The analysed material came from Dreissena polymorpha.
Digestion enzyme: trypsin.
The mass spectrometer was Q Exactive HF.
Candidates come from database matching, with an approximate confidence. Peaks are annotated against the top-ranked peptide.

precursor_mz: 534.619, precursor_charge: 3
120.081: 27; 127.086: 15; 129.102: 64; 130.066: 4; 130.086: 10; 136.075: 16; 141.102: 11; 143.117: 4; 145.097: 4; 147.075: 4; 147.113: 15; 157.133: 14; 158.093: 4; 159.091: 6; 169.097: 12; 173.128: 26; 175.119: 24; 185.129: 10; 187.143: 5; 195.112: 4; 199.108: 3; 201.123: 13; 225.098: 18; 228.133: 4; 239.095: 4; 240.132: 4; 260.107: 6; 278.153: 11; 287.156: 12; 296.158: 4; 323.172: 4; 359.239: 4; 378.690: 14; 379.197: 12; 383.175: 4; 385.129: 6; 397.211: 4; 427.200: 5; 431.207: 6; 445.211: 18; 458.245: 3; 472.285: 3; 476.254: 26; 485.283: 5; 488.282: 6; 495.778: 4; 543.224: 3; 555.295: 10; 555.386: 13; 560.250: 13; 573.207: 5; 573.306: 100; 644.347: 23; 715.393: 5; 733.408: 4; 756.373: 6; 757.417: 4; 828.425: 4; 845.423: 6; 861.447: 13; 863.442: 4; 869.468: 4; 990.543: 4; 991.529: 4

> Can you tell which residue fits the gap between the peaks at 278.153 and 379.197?
Subtraction gives 101.044, which matches the residue mass of threonine (T) (101.048).

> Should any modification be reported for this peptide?
Yes, modified as follows: carbamylation on K3.

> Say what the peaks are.
y1 +K 147.113, y2 +M 278.153, y3 +T 379.197, y4 +P 476.254, y5 +P 573.306, y5++ 287.156, y6 +A 644.347, b2 +MQ 260.107, b3 +K[Carbamyl] 431.207, b4 +E 560.250, b7 +ITA 845.423, y1-H2O 129.102, y1-NH3 130.086, y4-H2O 458.245, y5-H2O 555.295, b4-NH3 543.224, b6-H2O 756.373, b6-H2O++ 378.690, internal-PPT 296.158, internal-PPTM 427.200

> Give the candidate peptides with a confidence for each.
1. MQK[Carbamyl]EITALAPPTMK - very likely, 85%